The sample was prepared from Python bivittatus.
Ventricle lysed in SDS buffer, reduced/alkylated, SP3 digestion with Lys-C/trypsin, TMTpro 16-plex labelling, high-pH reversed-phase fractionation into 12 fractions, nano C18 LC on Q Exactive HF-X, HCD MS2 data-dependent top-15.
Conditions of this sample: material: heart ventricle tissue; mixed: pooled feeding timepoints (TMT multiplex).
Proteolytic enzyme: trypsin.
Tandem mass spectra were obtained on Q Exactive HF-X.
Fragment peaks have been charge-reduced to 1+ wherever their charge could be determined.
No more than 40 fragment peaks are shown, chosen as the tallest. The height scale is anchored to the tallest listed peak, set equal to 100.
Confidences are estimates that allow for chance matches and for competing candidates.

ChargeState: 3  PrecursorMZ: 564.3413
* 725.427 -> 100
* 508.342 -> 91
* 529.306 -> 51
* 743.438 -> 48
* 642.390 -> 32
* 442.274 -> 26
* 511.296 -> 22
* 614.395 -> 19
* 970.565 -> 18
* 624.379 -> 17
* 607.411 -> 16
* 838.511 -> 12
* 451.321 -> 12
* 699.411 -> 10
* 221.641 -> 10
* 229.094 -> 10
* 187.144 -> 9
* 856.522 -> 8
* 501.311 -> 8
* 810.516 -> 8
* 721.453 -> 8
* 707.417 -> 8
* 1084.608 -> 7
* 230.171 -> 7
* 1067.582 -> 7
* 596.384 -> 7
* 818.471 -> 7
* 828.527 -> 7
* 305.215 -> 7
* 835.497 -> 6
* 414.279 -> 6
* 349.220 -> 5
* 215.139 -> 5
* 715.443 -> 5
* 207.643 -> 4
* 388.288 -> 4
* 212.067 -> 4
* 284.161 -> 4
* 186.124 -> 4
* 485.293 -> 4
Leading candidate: [+304.2071]-HSLTINNVGK[+304.2071]
P(correct): 0.99
Close rivals: none
Monoisotopic mass: 1690.0023 Da
Precursor mass error: -0.1 ppm
Share of listed intensity explained: 89%
Bond coverage: 9 of 9
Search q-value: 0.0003
Precursor neutral mass: 1690.002 Da
Marked peaks: 187.14 (internal LT-CO); 215.14 (internal LT); 221.64 (b1 2+); 229.09 (internal NN); 305.22 (intact tag); 414.28 (a1); 442.27 (b1); 451.32 (y1); 501.31 (a2); 508.34 (y2); 511.30 (b2-H2O); 529.31 (b2); 607.41 (y3); 614.40 (a3); 624.38 (b3-H2O); 642.39 (b3); 715.44 (a4); 721.45 (y4); 725.43 (b4-H2O); 743.44 (b4); 818.47 (y5-NH3); 828.53 (a5); 835.50 (y5); 838.51 (b5-H2O); 856.52 (b5); 970.57 (b6); 1067.58 (b7-NH3); 1084.61 (b7)